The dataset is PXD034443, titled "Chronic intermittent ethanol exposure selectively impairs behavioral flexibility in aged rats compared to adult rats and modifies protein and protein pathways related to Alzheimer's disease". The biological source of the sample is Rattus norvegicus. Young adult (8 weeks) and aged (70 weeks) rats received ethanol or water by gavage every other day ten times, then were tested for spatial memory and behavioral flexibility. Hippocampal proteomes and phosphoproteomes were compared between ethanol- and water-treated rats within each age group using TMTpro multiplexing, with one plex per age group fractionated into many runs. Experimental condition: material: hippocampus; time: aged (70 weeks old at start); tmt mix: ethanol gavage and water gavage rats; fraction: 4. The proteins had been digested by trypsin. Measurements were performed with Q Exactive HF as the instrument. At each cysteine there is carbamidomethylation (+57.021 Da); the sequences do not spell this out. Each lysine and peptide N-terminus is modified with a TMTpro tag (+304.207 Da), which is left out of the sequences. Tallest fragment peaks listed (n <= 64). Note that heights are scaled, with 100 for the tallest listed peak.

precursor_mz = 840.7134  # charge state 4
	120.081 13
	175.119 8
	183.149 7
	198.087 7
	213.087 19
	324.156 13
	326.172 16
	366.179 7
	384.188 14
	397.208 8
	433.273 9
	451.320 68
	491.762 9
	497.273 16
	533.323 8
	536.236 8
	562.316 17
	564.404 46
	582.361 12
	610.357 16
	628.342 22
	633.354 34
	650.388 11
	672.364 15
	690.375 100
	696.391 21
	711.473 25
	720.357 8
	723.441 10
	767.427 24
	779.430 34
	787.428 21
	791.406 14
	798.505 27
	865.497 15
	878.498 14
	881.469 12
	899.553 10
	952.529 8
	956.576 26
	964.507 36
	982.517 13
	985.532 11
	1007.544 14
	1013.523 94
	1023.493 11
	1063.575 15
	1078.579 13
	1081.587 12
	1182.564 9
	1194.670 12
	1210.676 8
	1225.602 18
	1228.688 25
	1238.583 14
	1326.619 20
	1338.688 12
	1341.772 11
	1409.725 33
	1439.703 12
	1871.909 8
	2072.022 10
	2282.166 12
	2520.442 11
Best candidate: QEAGPPEPDLAPASQLLLGSQGTSFLK (99%)
Modifications: only the fixed ones
Elemental formula: C138[13C]14H245N33[15N]4O47
Theoretical neutral mass: 3358.8270 Da
Error: -0.7 ppm
Bond coverage: 17 of 26
Order taken from the database: P6-E7, P8-D9, P12-L17, G19-Q21
Fragment annotation: 690.375 -> b4, 1013.523 -> b7, 451.320 -> y1, 564.404 -> y2, 633.354 -> b3, 1409.725 -> b11, 798.505 -> y4, 956.576 -> y6, 711.473 -> y3, 1228.688 -> y9, 787.428 -> b5, 213.087 -> PD internal, 1225.602 -> b9, 562.316 -> b2, 326.172 -> PDL internal, 610.357 -> PASQLL internal, 497.273 -> PASQL internal, 672.364 -> b4-H2O, 384.188 -> PASQ internal, 120.081 -> immonium F, 324.156 -> PPE internal, 1338.688 -> b10, 1341.772 -> y10, 985.532 -> a7, 899.553 -> y5, 433.273 -> b1, 1210.676 -> y9-H2O, 536.236 -> PPEPD internal, 397.208 -> PDLA internal
Likely co-fragmented peptide: DLYANTVLSGGTTMYPGIADR, 3+, precursor 840.43. Ions: 175.119 -> y1, 533.323 -> b2, 628.342 -> y6, 696.391 -> b3, 767.427 -> b4, 791.406 -> y7, 881.469 -> b5, 982.517 -> b6, 1023.493 -> y9, 1081.587 -> b7, 1194.670 -> b8, 1238.583 -> y12